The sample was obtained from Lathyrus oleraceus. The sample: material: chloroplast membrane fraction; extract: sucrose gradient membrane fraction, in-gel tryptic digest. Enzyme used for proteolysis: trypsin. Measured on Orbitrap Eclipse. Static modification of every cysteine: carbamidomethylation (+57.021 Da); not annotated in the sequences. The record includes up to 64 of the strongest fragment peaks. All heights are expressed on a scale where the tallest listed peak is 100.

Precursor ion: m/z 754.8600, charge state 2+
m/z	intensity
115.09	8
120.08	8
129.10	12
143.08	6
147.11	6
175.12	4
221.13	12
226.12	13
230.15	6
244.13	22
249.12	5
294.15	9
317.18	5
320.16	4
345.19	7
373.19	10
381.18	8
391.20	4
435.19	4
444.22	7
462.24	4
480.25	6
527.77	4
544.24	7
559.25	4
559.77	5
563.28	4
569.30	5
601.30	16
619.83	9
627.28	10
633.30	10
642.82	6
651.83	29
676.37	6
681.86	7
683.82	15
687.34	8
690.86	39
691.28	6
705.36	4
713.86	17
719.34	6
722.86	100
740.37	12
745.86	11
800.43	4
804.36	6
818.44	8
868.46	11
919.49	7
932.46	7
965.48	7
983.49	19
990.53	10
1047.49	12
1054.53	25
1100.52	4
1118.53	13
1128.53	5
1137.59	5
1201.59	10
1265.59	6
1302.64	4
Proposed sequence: AATFADKLM[Oxidation]YSM[Oxidation]K
Confidence: high, 99%
Alternatives: -
Mods: oxidation on M9 and oxidation on M12
Elemental formula: C66H105N15O21S2
Precursor mass error: +0.2 ppm
Intensity explained: 79%
Cleavages seen: 12 of 12
Neutral mass: 1507.705 Da
Order taken from the database: none
Peak annotations: y1 = 147.11, y2 = 294.15, y3 = 381.18, y4 = 544.24, y5 = 691.28, y6 = 804.36, y7 = 932.46, y8 = 1047.49, y9 = 1118.53, y9(2+) = 559.77, y10 = 1265.59, y10(2+) = 633.30, y11(2+) = 683.82, y12(2+) = 719.34, b2 = 143.08, b3 = 244.13, b4 = 391.20, b5 = 462.24, b7 = 705.36, b8 = 818.44, b9 = 965.48, b10 = 1128.53, y1-H2O = 129.10, y2-CH4SO = 230.15, y3-CH4SO = 317.18, y4-CH4SO = 480.25, y5-CH4SO = 627.28, y6-CH4SO = 740.37, y7-CH4SO = 868.46, y8-CH4SO = 983.49, y9-CH4SO = 1054.53, y9-H2O = 1100.52, y9-CH4SO(2+) = 527.77, y10-CH4SO = 1201.59, y10-CH4SO(2+) = 601.30, y11-CH4SO = 1302.64, y11-CH4SO(2+) = 651.83, b3-H2O = 226.12, b4-H2O = 373.19, b5-H2O = 444.22, b6-H2O = 559.25, b7-H2O = 687.34, b8-H2O = 800.43, a2 = 115.09, precursor-CH4SO(2+) = 722.86, precursor-H2O(2+) = 745.86, internal-ATF = 320.16, internal-TFAD = 435.19, imm(F) = 120.08